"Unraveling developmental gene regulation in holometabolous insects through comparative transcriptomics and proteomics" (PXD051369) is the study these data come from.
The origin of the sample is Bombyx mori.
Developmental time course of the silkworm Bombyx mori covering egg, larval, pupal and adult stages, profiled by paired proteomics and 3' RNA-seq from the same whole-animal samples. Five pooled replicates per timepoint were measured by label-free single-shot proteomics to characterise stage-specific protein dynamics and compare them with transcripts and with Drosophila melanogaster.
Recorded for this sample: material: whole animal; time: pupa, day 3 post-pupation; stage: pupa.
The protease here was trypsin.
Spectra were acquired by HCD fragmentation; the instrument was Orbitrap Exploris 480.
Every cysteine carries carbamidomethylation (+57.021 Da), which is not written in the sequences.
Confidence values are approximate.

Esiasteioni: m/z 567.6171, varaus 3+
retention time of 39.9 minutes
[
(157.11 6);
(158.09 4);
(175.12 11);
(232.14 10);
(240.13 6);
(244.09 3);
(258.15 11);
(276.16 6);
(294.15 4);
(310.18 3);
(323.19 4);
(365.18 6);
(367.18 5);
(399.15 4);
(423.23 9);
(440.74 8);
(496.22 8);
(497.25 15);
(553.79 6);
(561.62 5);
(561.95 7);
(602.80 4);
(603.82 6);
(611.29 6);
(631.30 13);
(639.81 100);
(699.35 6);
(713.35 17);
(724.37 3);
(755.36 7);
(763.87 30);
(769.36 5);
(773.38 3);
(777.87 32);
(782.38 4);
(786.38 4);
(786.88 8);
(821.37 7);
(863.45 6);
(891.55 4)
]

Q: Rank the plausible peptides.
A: {"RPQDNLRPEGDFEK": "99%"}

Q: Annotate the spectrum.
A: internal QD at 244.09; y2-18 at 258.15; y2 at 276.16; internal PEGD at 399.15; y3 at 423.23; b7(2+) at 440.74; b4 at 497.25; b9(2+) at 553.79; p-18(3+) at 561.62; p-17(3+) at 561.95; y10(2+) at 602.80; b5 at 611.29; b11-17(2+) at 631.30; b11(2+) at 639.81; b12(2+) at 713.35; b6 at 724.37; y13-18(2+) at 763.87; b13-17(2+) at 769.36; b13(2+) at 777.87; y7 at 821.37; b7-17 at 863.45

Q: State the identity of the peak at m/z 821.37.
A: That peak, m/z 821.37, is y7: the last 7 residues (PEGDFEK), charge 1+.

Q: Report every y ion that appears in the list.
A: y2, y3, y7 and y10.

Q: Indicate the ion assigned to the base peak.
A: m/z 639.81 is assigned as b11(2+), that is, the first 11 residues (RPQDNLRPEGD), charge 2+.